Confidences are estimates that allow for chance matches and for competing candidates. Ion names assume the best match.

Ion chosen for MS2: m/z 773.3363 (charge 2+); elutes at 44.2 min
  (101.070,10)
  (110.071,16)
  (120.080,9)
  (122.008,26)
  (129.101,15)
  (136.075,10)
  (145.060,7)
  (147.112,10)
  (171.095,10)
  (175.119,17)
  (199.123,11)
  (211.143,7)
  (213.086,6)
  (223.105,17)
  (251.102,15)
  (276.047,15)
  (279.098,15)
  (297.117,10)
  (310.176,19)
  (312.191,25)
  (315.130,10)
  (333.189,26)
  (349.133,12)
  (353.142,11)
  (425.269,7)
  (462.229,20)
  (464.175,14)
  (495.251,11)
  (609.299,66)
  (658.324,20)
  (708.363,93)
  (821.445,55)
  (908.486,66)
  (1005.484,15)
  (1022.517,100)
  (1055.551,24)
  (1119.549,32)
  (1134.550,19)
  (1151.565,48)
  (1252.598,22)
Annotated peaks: {"y1": 175.119, "y3": 333.189, "y4": 462.229, "y5": 609.299, "y6": 708.363, "y7": 821.445, "y8": 908.486, "y9": 1022.517, "y10": 1151.565, "y11": 1252.598, "b2": 145.060, "y9-NH3": 1005.484, "y10-NH3": 1134.550, "b3-H2O": 276.047, "Imm-F": 120.080}
What it could be:
1. GSC[+45.9877]TENSIVFEGTR | 99%
Elemental formula: C62H100N18O24S2; Calculated mass: 1544.6599 Da; Precursor error: -1.2 ppm; Matched intensity: 61%; Cleavages seen: 11 of 13; Source protein: Zona pellucida AX (ZPAX, A0A1S6PDB2); Position in protein: 379-392; Observed mass: 1544.658 Da; Residues whose order the peaks leave open: G1-S2, G12-T13

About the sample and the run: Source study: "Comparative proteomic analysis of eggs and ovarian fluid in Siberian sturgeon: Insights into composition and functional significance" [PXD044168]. Sample source (organism): Acipenser baerii. Digestion enzyme: trypsin. MS/MS acquired on Orbitrap Exploris 480.